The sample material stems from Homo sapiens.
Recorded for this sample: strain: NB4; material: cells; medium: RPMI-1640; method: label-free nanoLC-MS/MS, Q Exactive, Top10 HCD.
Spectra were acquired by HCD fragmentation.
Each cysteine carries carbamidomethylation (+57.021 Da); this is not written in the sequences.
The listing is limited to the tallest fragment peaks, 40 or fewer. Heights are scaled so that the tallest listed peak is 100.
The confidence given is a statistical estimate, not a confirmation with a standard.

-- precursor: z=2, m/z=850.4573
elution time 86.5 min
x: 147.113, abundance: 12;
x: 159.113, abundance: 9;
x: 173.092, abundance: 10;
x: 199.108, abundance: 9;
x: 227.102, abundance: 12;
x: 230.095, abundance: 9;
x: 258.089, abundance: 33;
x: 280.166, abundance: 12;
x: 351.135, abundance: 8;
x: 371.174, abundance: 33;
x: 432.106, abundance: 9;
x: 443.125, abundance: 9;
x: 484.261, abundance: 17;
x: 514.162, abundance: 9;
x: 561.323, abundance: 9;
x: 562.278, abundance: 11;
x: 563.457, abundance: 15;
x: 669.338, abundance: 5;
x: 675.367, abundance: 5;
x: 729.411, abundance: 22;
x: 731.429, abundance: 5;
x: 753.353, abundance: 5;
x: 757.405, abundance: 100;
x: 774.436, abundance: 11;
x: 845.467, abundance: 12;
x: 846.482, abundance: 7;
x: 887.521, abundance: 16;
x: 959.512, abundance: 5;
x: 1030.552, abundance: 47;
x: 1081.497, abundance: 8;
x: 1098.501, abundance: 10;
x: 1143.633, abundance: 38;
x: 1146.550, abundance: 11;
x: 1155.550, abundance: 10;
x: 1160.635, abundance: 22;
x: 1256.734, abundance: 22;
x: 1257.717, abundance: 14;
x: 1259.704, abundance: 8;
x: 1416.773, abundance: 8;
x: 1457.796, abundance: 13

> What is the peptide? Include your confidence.
1. SVPCILGQNGISDLVK	very strong

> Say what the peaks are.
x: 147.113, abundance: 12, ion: y(1);
x: 159.113, abundance: 9, ion: a(2);
x: 173.092, abundance: 10, ion: unassigned;
x: 199.108, abundance: 9, ion: unassigned;
x: 227.102, abundance: 12, ion: unassigned;
x: 230.095, abundance: 9, ion: int PC-CO;
x: 258.089, abundance: 33, ion: int PC;
x: 280.166, abundance: 12, ion: unassigned;
x: 351.135, abundance: 8, ion: unassigned;
x: 371.174, abundance: 33, ion: int PCI;
x: 432.106, abundance: 9, ion: unassigned;
x: 443.125, abundance: 9, ion: unassigned;
x: 484.261, abundance: 17, ion: int PCIL;
x: 514.162, abundance: 9, ion: unassigned;
x: 561.323, abundance: 9, ion: y(5);
x: 562.278, abundance: 11, ion: unassigned;
x: 563.457, abundance: 15, ion: unassigned;
x: 669.338, abundance: 5, ion: int PCILGQ;
x: 675.367, abundance: 5, ion: unassigned;
x: 729.411, abundance: 22, ion: unassigned;
x: 731.429, abundance: 5, ion: y(7);
x: 753.353, abundance: 5, ion: unassigned;
x: 757.405, abundance: 100, ion: y(14)²⁺;
x: 774.436, abundance: 11, ion: unassigned;
x: 845.467, abundance: 12, ion: y(8);
x: 846.482, abundance: 7, ion: unassigned;
x: 887.521, abundance: 16, ion: unassigned;
x: 959.512, abundance: 5, ion: unassigned;
x: 1030.552, abundance: 47, ion: y(10);
x: 1081.497, abundance: 8, ion: unassigned;
x: 1098.501, abundance: 10, ion: unassigned;
x: 1143.633, abundance: 38, ion: y(11);
x: 1146.550, abundance: 11, ion: unassigned;
x: 1155.550, abundance: 10, ion: unassigned;
x: 1160.635, abundance: 22, ion: unassigned;
x: 1256.734, abundance: 22, ion: unassigned;
x: 1257.717, abundance: 14, ion: unassigned;
x: 1259.704, abundance: 8, ion: unassigned;
x: 1416.773, abundance: 8, ion: unassigned;
x: 1457.796, abundance: 13, ion: unassigned
Apparently also in the isolation window: TAAPTVCLLVLSQAEK/2 at m/z 850.97, with b(2) 173.09, y(6) 675.37, y(7) 774.44, y(8) 887.52, y(10) 1160.64, y(11) 1259.70, y(13) 1457.80